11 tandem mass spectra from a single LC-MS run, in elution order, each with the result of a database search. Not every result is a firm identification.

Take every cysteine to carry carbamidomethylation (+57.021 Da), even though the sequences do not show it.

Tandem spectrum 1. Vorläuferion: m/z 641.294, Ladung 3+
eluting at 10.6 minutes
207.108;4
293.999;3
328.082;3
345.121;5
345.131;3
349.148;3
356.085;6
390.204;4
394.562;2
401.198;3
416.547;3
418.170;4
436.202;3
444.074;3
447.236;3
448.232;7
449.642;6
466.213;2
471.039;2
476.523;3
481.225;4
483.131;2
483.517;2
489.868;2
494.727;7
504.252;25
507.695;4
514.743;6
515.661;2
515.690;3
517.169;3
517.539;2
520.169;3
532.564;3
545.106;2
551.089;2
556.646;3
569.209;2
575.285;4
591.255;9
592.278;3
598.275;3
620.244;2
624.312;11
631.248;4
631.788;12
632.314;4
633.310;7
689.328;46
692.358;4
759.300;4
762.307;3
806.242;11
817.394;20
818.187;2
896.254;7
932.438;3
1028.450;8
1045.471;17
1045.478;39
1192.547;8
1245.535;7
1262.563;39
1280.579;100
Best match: no peptide assigned
Part of the spectrum fits: SFGGNQGGAGGGASR [z=2] - b4 349.15, y6 504.25, y7 575.29, b6 591.26, y8 632.31, y9 689.33, y10 817.39, y13 1045.48, y14 1192.55

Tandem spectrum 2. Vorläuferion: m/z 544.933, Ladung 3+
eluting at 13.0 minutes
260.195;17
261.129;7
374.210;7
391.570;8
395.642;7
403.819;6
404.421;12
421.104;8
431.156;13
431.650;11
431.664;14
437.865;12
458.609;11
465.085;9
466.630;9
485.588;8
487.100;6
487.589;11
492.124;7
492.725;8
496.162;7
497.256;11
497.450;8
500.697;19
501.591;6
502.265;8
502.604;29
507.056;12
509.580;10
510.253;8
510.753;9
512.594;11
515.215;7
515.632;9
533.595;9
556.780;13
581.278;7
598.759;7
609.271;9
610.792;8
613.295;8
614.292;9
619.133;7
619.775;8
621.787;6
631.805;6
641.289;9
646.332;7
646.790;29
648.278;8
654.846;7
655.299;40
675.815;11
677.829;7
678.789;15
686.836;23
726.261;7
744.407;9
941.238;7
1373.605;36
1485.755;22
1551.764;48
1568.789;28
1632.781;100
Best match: M[Oxidation]LLM[Oxidation]HSNNREDIK
Certainty: 0.90
Elemental formula: C66H113N21O23S2
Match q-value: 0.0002
Source protein: Elongation factor G (fusA, B8H414)
Organism: Caulobacter vibrioides
Annotated peaks:
mz,ion
260.20,y2
261.13,b2
374.21,b3
556.78,y9^2
621.79,y10-NH3^2
677.83,y11-H2O^2
678.79,b11-NH3^2
686.84,y11^2
1373.61,b11
1485.76,y12
1632.78,p

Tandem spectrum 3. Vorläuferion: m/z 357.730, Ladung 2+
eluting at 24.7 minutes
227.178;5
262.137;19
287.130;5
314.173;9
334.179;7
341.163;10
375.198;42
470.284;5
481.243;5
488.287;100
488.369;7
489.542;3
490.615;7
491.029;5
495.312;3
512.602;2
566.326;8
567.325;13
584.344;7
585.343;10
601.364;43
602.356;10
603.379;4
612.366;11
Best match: unassigned

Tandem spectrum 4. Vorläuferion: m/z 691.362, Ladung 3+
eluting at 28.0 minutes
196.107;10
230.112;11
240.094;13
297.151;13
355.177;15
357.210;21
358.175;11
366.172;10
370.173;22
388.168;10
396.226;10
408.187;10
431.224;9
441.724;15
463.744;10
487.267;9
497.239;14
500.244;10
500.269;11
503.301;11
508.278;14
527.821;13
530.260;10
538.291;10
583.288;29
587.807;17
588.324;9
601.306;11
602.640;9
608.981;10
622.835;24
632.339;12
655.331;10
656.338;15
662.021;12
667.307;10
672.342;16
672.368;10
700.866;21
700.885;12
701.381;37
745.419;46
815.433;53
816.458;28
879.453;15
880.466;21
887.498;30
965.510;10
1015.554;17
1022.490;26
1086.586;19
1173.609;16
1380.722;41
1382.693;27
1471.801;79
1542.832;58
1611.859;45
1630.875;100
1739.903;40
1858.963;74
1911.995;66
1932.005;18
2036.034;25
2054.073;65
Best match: AAATQSAAGVASAQAALEAEKR
Certainty: 0.99
Elemental formula: C85H146N28O32
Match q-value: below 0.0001
Source protein: Multidrug resistance protein A, efflux pump (CCNA_03830, A0A0H3CCL9)
Organism: Caulobacter vibrioides
Annotated peaks:
mz,ion
196.11,b3-H2O
230.11,internal TQ
297.15,b4-H2O
358.18,internal QSAA
503.30,y4
508.28,y9^2
530.26,b6
583.29,b7-H2O
601.31,b7
622.84,y12^2
632.34,y5
672.34,b8
672.37,y13^2
700.89,y14^2
745.42,y6
815.43,y17^2
816.46,y7
879.45,y18^2
887.50,y8
965.51,y20^2
1015.55,y9
1086.59,y10
1173.61,y11
1471.80,y15
1542.83,y16
1611.86,y17-H2O
1739.90,y18-H2O
1858.96,y19
1912.00,y20-H2O

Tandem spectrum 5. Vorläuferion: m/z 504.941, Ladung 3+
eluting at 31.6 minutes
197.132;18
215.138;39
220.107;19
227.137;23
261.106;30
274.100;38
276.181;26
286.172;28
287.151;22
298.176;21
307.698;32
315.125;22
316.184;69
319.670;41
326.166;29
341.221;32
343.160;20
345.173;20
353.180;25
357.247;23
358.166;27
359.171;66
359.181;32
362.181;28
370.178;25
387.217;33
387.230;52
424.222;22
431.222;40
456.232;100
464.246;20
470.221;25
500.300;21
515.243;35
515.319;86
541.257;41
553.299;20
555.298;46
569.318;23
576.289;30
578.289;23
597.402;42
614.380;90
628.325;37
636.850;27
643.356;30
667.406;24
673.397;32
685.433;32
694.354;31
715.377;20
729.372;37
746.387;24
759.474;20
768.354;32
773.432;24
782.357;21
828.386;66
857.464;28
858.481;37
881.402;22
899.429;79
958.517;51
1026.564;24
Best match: AVPVGEGAM[Oxidation]ASLIGPK
Certainty: 0.60
Alternatives: something unlisted [0.40]
Annotated peaks:
mz,ion
227.14,y2-NH3
307.70,y6^2
553.30,b6
614.38,y6
667.41,y7-H2O
685.43,y7
828.39,b9
881.40,b10-H2O
899.43,b10

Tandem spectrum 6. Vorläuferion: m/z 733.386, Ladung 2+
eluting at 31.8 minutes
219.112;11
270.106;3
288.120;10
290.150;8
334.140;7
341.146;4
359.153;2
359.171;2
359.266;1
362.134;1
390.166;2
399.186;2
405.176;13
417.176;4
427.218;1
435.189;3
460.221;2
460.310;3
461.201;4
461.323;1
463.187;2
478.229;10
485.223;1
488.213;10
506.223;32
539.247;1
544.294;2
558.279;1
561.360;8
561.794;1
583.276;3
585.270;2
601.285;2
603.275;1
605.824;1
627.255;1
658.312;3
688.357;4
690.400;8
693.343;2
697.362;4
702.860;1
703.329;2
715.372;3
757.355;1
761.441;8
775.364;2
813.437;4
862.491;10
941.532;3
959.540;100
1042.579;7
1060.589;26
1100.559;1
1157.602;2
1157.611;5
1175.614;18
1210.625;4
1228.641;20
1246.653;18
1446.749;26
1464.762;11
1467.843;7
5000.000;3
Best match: no peptide assigned
Part of the spectrum fits: AFADTPTAETTLVK [z=2] - b2 219.11, b3 290.15, y3 359.27, b4 405.18, y4 460.31, b5 506.22, y5 561.36, b6 603.28, y6 690.40, y7 761.44, b8 775.36, y8 862.49, y9 959.54, y10 1060.59, y11 1175.61, y12 1246.65

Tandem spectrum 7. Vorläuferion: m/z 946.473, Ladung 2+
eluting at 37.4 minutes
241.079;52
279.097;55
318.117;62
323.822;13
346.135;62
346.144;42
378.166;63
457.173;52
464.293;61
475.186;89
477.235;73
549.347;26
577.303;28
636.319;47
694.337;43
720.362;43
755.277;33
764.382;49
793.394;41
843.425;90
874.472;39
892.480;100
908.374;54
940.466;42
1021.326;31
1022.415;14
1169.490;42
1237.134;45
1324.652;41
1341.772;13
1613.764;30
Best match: no peptide assigned

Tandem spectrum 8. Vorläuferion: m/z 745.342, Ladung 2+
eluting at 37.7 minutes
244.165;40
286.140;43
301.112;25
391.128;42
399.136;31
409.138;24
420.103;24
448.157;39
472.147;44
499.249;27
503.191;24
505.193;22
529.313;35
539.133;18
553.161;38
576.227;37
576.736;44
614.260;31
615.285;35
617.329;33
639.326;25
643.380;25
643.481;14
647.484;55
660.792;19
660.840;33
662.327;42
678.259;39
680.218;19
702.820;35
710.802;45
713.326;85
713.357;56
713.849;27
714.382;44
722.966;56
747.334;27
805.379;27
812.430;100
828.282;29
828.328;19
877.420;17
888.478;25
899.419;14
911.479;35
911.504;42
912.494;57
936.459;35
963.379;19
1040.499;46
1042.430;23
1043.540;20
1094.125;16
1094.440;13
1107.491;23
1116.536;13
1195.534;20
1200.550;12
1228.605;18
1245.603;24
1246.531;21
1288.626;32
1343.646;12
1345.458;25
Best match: M[Oxidation]GGEGMVVDAPWPK
Certainty: 0.98
Elemental formula: C65H100N16O20S2
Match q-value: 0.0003
Source protein: Leucine--tRNA ligase (leuS, B8GW27)
Organism: Caulobacter vibrioides
Annotated peaks:
mz,ion
244.17,y2
286.14,internal VDA
391.13,b4
448.16,b5
614.26,b7-CH4SO
678.26,b7
713.33,b8-CH4SO
713.36,y6
812.43,y7
911.50,y8
963.38,b10
1042.43,b11-H2O
1228.61,y11
1246.53,b12

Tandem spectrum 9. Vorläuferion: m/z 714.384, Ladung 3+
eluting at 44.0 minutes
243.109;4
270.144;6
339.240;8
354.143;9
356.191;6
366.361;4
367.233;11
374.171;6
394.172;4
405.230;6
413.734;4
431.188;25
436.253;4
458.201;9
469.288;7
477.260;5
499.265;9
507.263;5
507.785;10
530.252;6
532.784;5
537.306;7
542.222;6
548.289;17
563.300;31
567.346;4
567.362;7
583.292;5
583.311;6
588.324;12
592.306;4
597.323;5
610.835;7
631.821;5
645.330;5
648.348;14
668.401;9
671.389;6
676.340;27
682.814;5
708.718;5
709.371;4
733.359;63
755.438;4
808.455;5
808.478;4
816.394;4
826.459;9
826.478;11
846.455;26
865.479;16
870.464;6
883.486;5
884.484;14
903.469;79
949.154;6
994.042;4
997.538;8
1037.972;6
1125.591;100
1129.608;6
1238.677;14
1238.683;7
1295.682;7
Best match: LPGVTVTSAGNQIGLGGAPEFR
Certainty: 0.95
Alternatives: PLGVTVTSAGNQIGLGGAPEFR [0.05]
Elemental formula: C94H153N27O30
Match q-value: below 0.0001
Source protein: TonB-dependent outer membrane receptor (CCNA_01034, A0A0H3C8G9)
Organism: Caulobacter vibrioides
Annotated peaks (first sequence):
mz,ion
243.11,internal NQ
339.24,a4
356.19,internal NQI
367.23,b4
374.17,internal PEF
548.29,y4
567.35,b6
668.40,b7
676.34,y6
708.72,p-NH3^3
733.36,y7
755.44,b8
808.46,b9-H2O
826.46,b9
846.46,y8
865.48,b10-H2O
883.49,b10
903.47,y9
997.54,b11
1125.59,b12
1238.68,b13
1295.68,b14

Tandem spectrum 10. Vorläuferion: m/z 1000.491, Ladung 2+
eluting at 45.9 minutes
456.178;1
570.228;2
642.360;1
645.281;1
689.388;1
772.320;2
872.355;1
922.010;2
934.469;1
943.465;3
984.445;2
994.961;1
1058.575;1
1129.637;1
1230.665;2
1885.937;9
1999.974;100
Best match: NPGWDEATANAALTEALGAK
Certainty: 0.90
Elemental formula: C86H134N24O31
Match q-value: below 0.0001
Source protein: Porphyromonas-type peptidyl-arginine deiminase (CCNA_00211, A0A0H3C5E1)
Organism: Caulobacter vibrioides
Annotated peaks:
mz,ion
570.23,b5
642.36,y14-H2O^2
689.39,y7
934.47,y19-H2O^2
943.47,y19^2
1058.58,y11
1129.64,y12
1230.67,y13
1885.94,y19
1999.97,p

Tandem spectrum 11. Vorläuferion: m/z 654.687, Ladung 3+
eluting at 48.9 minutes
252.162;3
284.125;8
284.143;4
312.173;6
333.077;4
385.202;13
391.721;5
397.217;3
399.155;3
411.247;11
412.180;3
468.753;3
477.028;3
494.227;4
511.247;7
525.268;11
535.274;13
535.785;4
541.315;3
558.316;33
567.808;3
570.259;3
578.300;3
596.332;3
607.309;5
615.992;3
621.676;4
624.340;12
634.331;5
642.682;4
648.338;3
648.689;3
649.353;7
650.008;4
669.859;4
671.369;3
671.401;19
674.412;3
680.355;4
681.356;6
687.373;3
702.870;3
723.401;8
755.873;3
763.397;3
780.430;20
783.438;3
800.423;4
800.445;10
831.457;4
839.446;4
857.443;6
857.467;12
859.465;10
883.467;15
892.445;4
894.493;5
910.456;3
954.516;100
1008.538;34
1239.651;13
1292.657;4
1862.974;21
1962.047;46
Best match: VPANEIVGLDPGELFVHR
Certainty: 0.99
Elemental formula: C89H140N24O26
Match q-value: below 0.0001
Source protein: Carbonic anhydrase (CCNA_03684, A0A0H3CC78)
Organism: Caulobacter vibrioides
Annotated peaks:
mz,ion
284.13,internal PGE
312.17,y2
391.72,y6-H2O^2
399.16,internal DPGE
411.25,y3
468.75,y8-H2O^2
494.23,b5-NH3
511.25,b5
525.27,internal PANEI
535.27,y9^2
558.32,y4
607.31,b6-NH3
624.34,b6
648.69,p-H2O^3
669.86,y12^2
671.40,y5
723.40,b7
763.40,b8-NH3
780.43,b8
800.45,y6
839.45,y7-H2O
857.47,y7
883.47,y16^2
954.52,y8
1008.54,b10
1239.65,y11
1862.97,y17
1962.05,p

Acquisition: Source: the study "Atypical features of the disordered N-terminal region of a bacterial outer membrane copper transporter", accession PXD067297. Sample from Caulobacter vibrioides NA1000. Experimental condition: strain: NA1000; medium: PYE. The protease here was trypsin. The mass spectrometer used for acquisition was timsTOF Pro.